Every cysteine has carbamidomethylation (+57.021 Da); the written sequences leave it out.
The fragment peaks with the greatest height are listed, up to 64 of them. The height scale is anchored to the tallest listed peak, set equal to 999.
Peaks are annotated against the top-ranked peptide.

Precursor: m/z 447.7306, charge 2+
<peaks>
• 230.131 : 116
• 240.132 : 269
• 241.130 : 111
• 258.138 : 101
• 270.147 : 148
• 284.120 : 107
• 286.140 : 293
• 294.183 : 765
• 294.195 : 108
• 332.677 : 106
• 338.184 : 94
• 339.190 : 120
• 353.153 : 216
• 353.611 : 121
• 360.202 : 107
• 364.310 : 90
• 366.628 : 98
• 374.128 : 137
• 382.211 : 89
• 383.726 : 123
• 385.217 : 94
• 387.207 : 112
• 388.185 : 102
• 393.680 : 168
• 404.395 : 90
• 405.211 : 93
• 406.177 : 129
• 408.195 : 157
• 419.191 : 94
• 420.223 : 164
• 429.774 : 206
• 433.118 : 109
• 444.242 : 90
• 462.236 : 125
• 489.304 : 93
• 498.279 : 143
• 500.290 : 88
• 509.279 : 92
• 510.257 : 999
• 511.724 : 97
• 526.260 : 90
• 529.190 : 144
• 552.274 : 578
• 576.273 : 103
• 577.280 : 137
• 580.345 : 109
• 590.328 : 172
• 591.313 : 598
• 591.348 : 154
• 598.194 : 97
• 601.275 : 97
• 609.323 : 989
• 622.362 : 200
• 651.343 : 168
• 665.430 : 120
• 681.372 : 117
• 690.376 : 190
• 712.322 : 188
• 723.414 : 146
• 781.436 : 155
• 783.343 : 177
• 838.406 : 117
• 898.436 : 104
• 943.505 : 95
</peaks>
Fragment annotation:
- y2 +KF, 294.183
- y4 +SE, 510.257
- y5 +V, 609.323
- b3 +DGL, 286.140
- b6 +VSE, 601.275
- y3-H2O, 405.211
- y5-H2O, 591.313
- VSEK internal, 444.242
Proposed sequence: DGLVSEKF (probable)
Molecular formula: C40H63N9O14 | Calculated monoisotopic mass: 893.4494 Da | Precursor error: -3.1 ppm | Intensity explained: 34% | Bonds covered: 3 of 7 | From protein: Translationally-controlled tumor protein homolog (p23fy, Q10344) | Position in protein: 161-168 | Taxon: Schizosaccharomyces pombe | Neutral mass: 893.447 Da | Residues whose order the peaks leave open: D1-L3, S5-E6, K7-F8

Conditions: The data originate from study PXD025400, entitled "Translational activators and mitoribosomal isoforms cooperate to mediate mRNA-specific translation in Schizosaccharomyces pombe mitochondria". Material from Schizosaccharomyces pombe 927 was analysed. Sample details: material: mitochondria; extract: anti-cMyc immunoprecipitate. Proteolysis was carried out with trypsin. Which instrument? timsTOF Pro.